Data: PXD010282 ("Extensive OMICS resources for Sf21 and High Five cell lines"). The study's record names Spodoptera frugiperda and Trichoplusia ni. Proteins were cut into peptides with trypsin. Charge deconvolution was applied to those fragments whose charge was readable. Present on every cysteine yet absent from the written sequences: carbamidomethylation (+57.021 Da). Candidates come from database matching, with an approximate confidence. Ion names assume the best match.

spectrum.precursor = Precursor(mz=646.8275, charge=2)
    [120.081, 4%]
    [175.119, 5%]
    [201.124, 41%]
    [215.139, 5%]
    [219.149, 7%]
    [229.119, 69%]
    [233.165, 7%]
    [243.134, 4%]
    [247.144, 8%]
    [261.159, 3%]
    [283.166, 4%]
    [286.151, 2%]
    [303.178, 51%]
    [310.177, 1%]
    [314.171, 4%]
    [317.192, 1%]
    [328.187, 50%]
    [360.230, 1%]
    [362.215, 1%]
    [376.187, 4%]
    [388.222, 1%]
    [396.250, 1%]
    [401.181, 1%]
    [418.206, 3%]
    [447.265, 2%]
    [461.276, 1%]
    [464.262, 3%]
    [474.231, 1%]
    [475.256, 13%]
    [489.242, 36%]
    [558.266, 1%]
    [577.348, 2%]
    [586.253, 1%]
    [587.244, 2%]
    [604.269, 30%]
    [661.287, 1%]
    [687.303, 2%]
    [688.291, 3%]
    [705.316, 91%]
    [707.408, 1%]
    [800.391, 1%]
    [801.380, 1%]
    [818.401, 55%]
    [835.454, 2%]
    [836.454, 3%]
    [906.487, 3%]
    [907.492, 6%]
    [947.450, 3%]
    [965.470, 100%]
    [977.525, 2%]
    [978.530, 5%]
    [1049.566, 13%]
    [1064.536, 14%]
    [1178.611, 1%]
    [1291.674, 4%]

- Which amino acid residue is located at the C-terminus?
  R, arginine.

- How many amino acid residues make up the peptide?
  11 residues.

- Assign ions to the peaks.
  * 175.119 = y1+ +R
* 303.178 = y2+ +Q
* 418.206 = y3+ +D
* 489.242 = y4+ +A
* 604.269 = y5+ +N(deam)
* 705.316 = y6+ +T
* 818.401 = y7+ +I
* 965.470 = y8+ +F
* 1064.536 = y9+ +V
* 229.119 = b2+ +DL
* 328.187 = b3+ +V
* 475.256 = b4+ +F
* 286.151 = y2-NH3+
* 401.181 = y3-NH3+
* 586.253 = y5-H2O+
* 587.244 = y5-NH3+
* 687.303 = y6-H2O+
* 688.291 = y6-NH3+
* 800.391 = y7-H2O+
* 801.380 = y7-NH3+
* 947.450 = y8-H2O+
* 474.231 = y8-H2O++
* 310.177 = b3-H2O+
* 201.124 = a2+
* 215.139 = IT internal
* 219.149 = VF-CO internal
* 233.165 = FI-CO internal
* 247.144 = VF internal
* 261.159 = FI internal
* 360.230 = LVF internal
* 461.276 = VFIT internal
* 120.081 = imm F

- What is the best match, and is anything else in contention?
  DLVFITN(deam)ADQR
Match probability: 99%
Also possible: none in contention